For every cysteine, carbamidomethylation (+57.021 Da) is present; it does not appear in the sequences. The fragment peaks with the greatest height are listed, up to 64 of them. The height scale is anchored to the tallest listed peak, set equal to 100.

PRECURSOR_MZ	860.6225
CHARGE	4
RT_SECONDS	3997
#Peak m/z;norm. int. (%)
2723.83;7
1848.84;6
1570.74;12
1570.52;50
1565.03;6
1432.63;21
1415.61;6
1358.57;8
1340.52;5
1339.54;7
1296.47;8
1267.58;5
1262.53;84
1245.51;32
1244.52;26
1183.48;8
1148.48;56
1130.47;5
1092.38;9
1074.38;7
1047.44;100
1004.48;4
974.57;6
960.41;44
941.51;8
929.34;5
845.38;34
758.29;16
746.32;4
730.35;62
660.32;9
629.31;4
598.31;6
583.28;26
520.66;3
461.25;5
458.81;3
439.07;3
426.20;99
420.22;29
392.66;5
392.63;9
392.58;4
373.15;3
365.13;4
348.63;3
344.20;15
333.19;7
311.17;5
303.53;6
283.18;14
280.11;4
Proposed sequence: MVIPGGVDPHTCFDSSCFGLNTSDDFYSGTR (very likely)
Elemental formula: C147H215N39O51S3
Theoretical neutral mass: 3438.4591 Da
Mass error: +0.5 ppm
From protein: dihydropyrimidinase (G4VES1)
Measured neutral mass: 3438.461 Da
Residues whose order the peaks leave open: M1-I3, P4-F18, G19-L20, G29-R31
Peak labels:
y3+	333.19
y4+	420.22
y5+	583.28
y6+	730.35
y7+	845.38
y8+	960.41
y9+	1047.44
y10+	1148.48
y11+	1262.53
y13+	1432.63
b3+	344.20
y10-H2O+	1130.47
y11-H2O+	1244.52
y11-NH3+	1245.51
y13-NH3+	1415.61
PGGV internal	311.17
CFG internal	365.13
PGGVD internal	426.20
PHTCFD internal	758.29

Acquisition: Sample source (organism): Schistosoma mansoni. Sample details: material: esophageal fragment; time: adult, 45 days after mouse infection. Proteolysis was carried out with trypsin.